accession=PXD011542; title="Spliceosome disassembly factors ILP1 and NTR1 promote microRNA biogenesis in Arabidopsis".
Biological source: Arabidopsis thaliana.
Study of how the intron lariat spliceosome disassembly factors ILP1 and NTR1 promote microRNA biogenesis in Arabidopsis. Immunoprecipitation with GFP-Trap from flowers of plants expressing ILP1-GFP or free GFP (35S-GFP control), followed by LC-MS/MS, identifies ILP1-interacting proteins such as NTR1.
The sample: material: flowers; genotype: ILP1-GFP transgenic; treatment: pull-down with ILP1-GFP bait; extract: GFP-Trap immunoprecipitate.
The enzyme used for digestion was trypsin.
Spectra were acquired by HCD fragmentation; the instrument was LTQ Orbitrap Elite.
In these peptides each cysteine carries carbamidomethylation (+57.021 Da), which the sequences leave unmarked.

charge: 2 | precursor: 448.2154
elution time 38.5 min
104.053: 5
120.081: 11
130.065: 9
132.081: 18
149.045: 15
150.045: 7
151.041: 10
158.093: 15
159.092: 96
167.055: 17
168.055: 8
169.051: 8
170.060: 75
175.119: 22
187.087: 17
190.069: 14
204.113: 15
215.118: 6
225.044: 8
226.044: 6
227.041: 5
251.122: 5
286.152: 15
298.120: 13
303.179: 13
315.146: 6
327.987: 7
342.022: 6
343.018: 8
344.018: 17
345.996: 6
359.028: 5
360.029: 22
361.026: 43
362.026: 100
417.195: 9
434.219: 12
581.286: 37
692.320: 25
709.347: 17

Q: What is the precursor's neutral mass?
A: 894.416 Da, i.e. (m/z − 1.00728) × 2.

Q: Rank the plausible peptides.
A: WQFMGAR, 99%

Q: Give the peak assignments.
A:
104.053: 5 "immonium M"
120.081: 11 "immonium F"
130.065: 9 "n/a"
132.081: 18 "n/a"
149.045: 15 "n/a"
150.045: 7 "n/a"
151.041: 10 "n/a"
158.093: 15 "y1-NH3+"
159.092: 96 "immonium W"
167.055: 17 "n/a"
168.055: 8 "n/a"
169.051: 8 "n/a"
170.060: 75 "n/a"
175.119: 22 "y1+"
187.087: 17 "n/a"
190.069: 14 "n/a"
204.113: 15 "n/a"
215.118: 6 "n/a"
225.044: 8 "n/a"
226.044: 6 "n/a"
227.041: 5 "n/a"
251.122: 5 "n/a"
286.152: 15 "y3-NH3+"
298.120: 13 "b2-NH3+"
303.179: 13 "y3+"
315.146: 6 "b2+"
327.987: 7 "n/a"
342.022: 6 "n/a"
343.018: 8 "n/a"
344.018: 17 "n/a"
345.996: 6 "n/a"
359.028: 5 "n/a"
360.029: 22 "n/a"
361.026: 43 "n/a"
362.026: 100 "n/a"
417.195: 9 "y4-NH3+"
434.219: 12 "y4+"
581.286: 37 "y5+"
692.320: 25 "y6-NH3+"
709.347: 17 "y6+"

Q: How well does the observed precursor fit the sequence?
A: The mass error is -0.9 ppm, as the calculated m/z is 448.2158.

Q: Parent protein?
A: Endoribonuclease Dicer homolog 1 (DCL1, Q9SP32), residues 498 to 504; the same sequence is also encoded elsewhere (other genes: 2).

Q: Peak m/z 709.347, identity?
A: m/z 709.347 is labelled y6+, which refers to the last 6 residues (QFMGAR), charge 1+.